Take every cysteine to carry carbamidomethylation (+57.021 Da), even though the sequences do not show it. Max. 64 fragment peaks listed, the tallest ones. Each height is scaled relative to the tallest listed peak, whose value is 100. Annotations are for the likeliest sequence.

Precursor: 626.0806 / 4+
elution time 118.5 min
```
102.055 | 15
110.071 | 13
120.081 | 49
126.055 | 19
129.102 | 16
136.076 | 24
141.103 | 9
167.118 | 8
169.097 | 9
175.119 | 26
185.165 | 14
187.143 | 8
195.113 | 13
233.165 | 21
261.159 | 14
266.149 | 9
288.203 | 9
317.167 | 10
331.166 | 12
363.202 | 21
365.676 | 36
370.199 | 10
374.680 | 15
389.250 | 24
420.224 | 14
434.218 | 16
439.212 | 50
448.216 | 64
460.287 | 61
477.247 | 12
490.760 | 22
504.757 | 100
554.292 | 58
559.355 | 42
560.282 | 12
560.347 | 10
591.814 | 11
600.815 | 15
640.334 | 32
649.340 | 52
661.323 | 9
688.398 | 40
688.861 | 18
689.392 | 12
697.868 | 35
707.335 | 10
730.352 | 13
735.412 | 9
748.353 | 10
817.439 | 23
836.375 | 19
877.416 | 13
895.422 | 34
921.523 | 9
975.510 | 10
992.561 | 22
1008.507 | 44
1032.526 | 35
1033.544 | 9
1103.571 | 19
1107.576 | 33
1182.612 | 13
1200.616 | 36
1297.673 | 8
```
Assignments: 175.119 y1 | 288.203 y2 | 389.250 y3 | 460.287 y4 | 559.355 y5 | 688.398 y6 | 817.439 y7 | 975.510 y9 | 1032.526 y10 | 1103.571 y11 | 1200.616 y12 | 600.815 y12++ | 1297.673 y13 | 649.340 y13++ | 697.868 y14++ | 1182.612 y22++ | 661.323 b5 | 331.166 b5++ | 748.353 b6 | 374.680 b6++ | 895.422 b7 | 448.216 b7++ | 1008.507 b8 | 504.757 b8++ | 1107.576 b9 | 554.292 b9++ | 591.814 y12-H2O++ | 640.334 y13-H2O++ | 688.861 y14-H2O++ | 370.199 b3-H2O | 365.676 b6-H2O++ | 877.416 b7-H2O | 439.212 b7-H2O++ | 141.103 internal PA-CO | 167.118 internal PP-CO | 169.097 internal PA | 195.113 internal PP | 233.165 internal FL-CO | 261.159 internal FL | 266.149 internal PPA | 363.202 internal PPPA | 420.224 internal PPPAG | 477.247 internal PPPAGG | 102.055 imm(E) | 110.071 imm(H) | 120.081 imm(F)
Candidates:
* HLHCISFLVPPPAGGTEEVATIR, 99%
PTMs: only the fixed ones; Elemental formula: C112H177N31O32S; Calculated mass: 2500.2897 Da; Precursor error: +1.4 ppm; Intensity explained: 83%; Bond coverage: 18 of 22; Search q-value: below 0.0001; Taxon: Homo sapiens; Neutral mass: 2500.293 Da

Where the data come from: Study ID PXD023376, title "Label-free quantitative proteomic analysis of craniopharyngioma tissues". Source organism: Homo sapiens. Recorded for this sample: material: tumor tissue; clinical group: papillary craniopharyngioma. The protease used was trypsin. Spectra from Q Exactive Plus, fragmentation method HCD.